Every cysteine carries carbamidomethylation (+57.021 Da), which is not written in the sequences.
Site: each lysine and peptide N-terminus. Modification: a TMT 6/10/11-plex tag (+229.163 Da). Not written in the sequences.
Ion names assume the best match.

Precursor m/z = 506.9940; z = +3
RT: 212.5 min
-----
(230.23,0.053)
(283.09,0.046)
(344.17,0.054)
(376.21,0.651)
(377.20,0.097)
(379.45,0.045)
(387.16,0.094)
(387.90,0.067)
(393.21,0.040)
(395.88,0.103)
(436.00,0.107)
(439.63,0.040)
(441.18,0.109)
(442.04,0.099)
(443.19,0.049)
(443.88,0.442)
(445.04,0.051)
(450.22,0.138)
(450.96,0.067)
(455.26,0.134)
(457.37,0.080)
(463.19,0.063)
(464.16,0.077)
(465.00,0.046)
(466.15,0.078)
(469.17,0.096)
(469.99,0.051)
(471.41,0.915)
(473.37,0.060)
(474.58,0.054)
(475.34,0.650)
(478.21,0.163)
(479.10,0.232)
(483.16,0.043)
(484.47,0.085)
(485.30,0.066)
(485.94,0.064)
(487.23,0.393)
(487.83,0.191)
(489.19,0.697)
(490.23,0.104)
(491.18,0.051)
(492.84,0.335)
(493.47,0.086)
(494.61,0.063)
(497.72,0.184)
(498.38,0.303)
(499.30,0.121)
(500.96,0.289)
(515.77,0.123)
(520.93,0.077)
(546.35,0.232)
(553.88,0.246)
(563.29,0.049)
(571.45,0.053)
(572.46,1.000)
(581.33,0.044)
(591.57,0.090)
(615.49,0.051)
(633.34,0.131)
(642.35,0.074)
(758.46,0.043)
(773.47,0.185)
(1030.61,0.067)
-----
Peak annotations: 376.21 [y1 +K], 546.35 [y3 +GI], 633.34 [y4 +S], 642.35 [b4], 773.47 [b5 +M], 387.16 [b5^2], 443.88 [b6^2 +L], 487.23 [b7^2 +S], 1030.61 [b8 +G], 515.77 [b8^2], 572.46 [b9^2 +I], 478.21 [b7-H2O^2], 563.29 [b9-H2O^2], 489.19 [y2 or y7^2], 500.96 [parent-H2O^3], 377.20 [y1 iso1]
Peptide: LVTVMLSGIK, probability 0.99
Elemental formula: C64[13C]8H129N13[15N]2O17S | Calculated monoisotopic mass: 1517.9621 Da | Precursor error: -1.2 ppm | Matched intensity: 44% | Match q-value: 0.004 | Protein match: Staphylococcal nuclease domain-containing protein 1 (Snd1, Q66X93) | Protein positions: 217-226 | Protein's organism: Rattus norvegicus | Precursor neutral mass: 1517.960 Da | Specificity: one end was not made by the enzyme

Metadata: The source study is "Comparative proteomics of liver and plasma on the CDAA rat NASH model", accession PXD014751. Derived from Rattus norvegicus. Sample conditions: strain: Han Wistar (RjHan:WI); time: 12 weeks on diet; diet: CDAA and CSAA animals mixed in one TMT plex. enzyme=trypsin. Spectra were recorded on Orbitrap Fusion Lumos using CID fragmentation. Expect fragment mass errors of up to 0.5 m/z.